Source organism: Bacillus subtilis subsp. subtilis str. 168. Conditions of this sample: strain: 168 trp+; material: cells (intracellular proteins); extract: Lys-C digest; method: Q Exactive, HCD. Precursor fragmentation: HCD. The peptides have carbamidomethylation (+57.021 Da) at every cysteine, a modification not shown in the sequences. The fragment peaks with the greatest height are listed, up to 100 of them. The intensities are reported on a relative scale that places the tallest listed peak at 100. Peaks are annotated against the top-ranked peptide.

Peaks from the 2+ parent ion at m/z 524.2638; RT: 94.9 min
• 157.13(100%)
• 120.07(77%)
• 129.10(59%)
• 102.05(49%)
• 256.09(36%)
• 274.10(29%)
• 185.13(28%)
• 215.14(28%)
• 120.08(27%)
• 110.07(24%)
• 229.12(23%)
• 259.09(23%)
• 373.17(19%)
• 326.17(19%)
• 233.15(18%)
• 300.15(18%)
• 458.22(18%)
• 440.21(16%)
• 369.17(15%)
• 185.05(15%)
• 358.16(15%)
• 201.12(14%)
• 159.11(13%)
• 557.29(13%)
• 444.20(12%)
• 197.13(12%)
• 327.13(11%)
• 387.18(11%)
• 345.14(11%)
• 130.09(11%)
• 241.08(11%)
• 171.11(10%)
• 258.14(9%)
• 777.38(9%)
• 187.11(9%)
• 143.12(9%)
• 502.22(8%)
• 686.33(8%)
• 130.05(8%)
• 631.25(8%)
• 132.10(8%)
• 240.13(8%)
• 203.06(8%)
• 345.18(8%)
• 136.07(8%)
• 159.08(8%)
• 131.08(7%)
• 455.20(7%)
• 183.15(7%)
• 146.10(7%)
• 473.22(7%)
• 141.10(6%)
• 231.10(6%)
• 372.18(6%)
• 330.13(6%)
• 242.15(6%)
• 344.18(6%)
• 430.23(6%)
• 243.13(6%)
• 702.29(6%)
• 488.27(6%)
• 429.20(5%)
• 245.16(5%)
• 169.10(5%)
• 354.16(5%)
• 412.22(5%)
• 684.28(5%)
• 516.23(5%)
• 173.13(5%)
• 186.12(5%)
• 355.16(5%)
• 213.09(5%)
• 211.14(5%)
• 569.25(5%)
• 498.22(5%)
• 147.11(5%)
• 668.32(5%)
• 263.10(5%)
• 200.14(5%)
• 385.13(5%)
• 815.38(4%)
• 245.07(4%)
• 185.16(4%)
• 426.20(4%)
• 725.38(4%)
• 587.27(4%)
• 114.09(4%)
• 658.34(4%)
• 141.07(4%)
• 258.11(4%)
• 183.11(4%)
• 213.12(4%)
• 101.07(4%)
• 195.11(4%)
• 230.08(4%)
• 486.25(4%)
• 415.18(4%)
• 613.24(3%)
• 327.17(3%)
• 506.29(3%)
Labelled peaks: y1 +T at 120.07 | y2 +L at 233.15 | b2 +AI at 185.13 | b3 +D at 300.15 | b4 +S at 387.18 | b5 +A at 458.22 | b6 +V at 557.29 | b7 +E at 686.33 | b8 +E at 815.38 | y1-H2O at 102.05 | y2-H2O at 215.14 | y3-H2O at 344.18 | y4-H2O at 473.22 | b4-H2O at 369.17 | b5-H2O at 440.21 | b7-H2O at 668.32 | a2 at 157.13 | a5 at 430.23 | a7 at 658.34 | int. SAV-H2O at 240.13 | int. DSA-H2O at 256.09 | int. SAV at 258.14 | int. DSA at 274.10 | int. EEL-H2O at 354.16 | int. VEE at 358.16 | int. EEL at 372.18 | int. DSAV at 373.17 | int. AVEE at 429.20
Top hit: AIDSAVEELT (confident, 99%)
PTMs: none; Elemental formula: C44H74N10O19; Calculated monoisotopic mass: 1046.5132 Da; Intensity explained: 48%; Bonds covered: 8 of 9; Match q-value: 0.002; Species: Bacillus subtilis; Measured neutral mass: 1046.513 Da; Termini: one end was not made by the enzyme; Stretches of unproven order: A1-I2